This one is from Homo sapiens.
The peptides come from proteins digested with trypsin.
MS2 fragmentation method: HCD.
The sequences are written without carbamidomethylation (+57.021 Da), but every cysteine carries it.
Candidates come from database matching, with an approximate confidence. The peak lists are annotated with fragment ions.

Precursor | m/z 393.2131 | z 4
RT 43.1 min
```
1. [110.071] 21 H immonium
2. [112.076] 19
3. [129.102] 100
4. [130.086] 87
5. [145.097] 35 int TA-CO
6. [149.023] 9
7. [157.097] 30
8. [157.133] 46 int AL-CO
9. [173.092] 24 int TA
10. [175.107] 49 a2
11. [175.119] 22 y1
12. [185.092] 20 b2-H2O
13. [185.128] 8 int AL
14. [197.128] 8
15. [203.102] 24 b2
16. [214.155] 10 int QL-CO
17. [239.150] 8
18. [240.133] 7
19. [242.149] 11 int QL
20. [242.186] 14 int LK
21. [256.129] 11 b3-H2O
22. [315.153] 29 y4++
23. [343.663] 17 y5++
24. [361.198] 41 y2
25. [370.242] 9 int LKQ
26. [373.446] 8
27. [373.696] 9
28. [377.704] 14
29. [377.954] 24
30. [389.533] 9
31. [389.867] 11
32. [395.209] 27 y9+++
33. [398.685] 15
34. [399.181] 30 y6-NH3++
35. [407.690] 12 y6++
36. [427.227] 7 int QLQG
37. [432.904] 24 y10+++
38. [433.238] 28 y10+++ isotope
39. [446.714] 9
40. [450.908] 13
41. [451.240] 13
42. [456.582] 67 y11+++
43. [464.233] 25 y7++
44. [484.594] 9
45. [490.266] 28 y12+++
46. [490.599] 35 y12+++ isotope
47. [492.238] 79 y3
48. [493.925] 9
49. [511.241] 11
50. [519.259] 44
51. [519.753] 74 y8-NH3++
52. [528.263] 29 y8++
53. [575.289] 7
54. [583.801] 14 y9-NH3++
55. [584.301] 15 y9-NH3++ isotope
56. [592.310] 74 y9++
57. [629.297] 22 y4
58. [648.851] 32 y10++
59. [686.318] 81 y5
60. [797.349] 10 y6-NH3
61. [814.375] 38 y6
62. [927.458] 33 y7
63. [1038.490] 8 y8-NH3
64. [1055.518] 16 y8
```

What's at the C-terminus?
The residue is arginine (R).

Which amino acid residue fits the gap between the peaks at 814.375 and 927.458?
The residue mass of leucine or isoleucine (L/I) is 113.084, which matches the gap of 113.083.

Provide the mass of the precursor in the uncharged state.
From (m/z − 1.00728) × 4 we get 1568.823 Da.

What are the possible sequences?
1. TTALKQLQGHMWR (confidence 99%)